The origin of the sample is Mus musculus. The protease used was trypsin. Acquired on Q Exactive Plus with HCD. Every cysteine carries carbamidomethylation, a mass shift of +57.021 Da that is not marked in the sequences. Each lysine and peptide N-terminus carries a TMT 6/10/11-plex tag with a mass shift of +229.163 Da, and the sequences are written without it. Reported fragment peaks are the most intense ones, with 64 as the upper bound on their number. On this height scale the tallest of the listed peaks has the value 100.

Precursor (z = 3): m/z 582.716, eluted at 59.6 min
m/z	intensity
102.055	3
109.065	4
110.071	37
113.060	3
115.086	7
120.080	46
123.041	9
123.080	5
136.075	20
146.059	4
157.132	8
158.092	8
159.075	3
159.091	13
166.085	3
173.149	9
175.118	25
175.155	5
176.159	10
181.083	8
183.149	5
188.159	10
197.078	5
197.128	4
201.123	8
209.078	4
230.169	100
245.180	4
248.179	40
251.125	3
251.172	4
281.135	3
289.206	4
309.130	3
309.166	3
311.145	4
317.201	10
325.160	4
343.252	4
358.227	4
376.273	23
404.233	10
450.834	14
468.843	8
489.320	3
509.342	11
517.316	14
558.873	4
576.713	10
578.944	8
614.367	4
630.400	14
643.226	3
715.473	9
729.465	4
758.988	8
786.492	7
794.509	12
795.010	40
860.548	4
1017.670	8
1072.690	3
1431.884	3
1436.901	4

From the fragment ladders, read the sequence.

The precursor appears at m/z 582.716 with charge 3+; its neutral mass is 1745.126 Da.

Here is the b series, read from the N-terminus and starting from a proton (1.007):
b1 317.201: +316.194 = S with the terminal +229.16
b2 404.233: +87.032 = S
b3 517.316: +113.083 = L/I
b4 630.400: +113.084 = L/I
b5 729.465: +99.065 = V
b6 786.492: +57.027 = G
The whole peptide (MH+ - H2O) lies 941.63 above the last b ion, matching a gap (residues unknown)

These singly charged ions give only part of the sequence: SSLLVG<gap 941.63>. Mass does not tell L from I, so L stands for either.

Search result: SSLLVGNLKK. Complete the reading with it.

941.63 Da is NLK(+229.16)K(+229.16), whose residues add up to 941.643.
The peptide's calculated mass is 1745.138 Da.

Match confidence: very strong
Matched peaks:
| m/z | ion |
|---|---|
| 230.169 | whole tag |
| 376.273 | y(1) |
| 517.316 | b(3) |
| 630.400 | b(4) |
| 509.342 | y(5)^2 |
| 404.233 | b(2) |
| 317.201 | b(1) |
| 576.713 | precursor-H2O^3 |
| 715.473 | y(9)^2 |
| 1017.670 | y(5) |
| 786.492 | b(6) |
| 558.873 | y(6)^2 |
| 289.206 | a(1) |
| 729.465 | b(5) |
| 489.320 | a(3) |